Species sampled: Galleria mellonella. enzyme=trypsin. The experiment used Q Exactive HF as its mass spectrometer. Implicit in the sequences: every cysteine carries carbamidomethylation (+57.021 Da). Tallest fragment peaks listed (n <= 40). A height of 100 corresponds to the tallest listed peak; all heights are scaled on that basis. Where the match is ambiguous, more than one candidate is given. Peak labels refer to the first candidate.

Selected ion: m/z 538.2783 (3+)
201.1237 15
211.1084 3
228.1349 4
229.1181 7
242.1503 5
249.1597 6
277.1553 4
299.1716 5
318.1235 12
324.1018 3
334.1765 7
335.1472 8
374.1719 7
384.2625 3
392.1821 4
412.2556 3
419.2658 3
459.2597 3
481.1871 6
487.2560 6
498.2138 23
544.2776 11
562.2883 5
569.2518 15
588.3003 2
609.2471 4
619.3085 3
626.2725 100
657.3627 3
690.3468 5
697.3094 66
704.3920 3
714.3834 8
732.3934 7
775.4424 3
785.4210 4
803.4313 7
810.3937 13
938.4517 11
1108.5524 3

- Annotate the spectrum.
  y(2) 335.1472 | y(3) 498.2138 | y(4) 569.2518 | y(5) 626.2725 | y(6) 697.3094 | y(7) 810.3937 | y(9) 938.4517 | y(11) 1108.5524 | b(2) 229.1181 | b(3) 392.1821 | b(5) 562.2883 | b(7) 732.3934 | b(8) 803.4313 | y(2)-NH3 318.1235 | y(3)-NH3 481.1871 | y(5)-NH3 609.2471 | b(2)-H2O 211.1084 | b(3)-H2O 374.1719 | b(4)-H2O 487.2560 | b(5)-H2O 544.2776 | b(6)-H2O 657.3627 | b(7)-H2O 714.3834 | b(8)-H2O 785.4210 | a(2) 201.1237 | int GIG 228.1349 | int IGA 242.1503 | int YL-CO 249.1597 | int YL 277.1553 | int GIGA 299.1716 | int YC 324.1018 | int YLG 334.1765

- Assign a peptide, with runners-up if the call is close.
  EVYLGIGALAGAYCR
ID confidence: 0.99
Close rivals: none

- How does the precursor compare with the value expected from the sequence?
  Taking 538.2766 as the calculated m/z, the error equals +3.2 ppm.

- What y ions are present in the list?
  y2, y3, y4, y5, y6, y7, y9 and y11.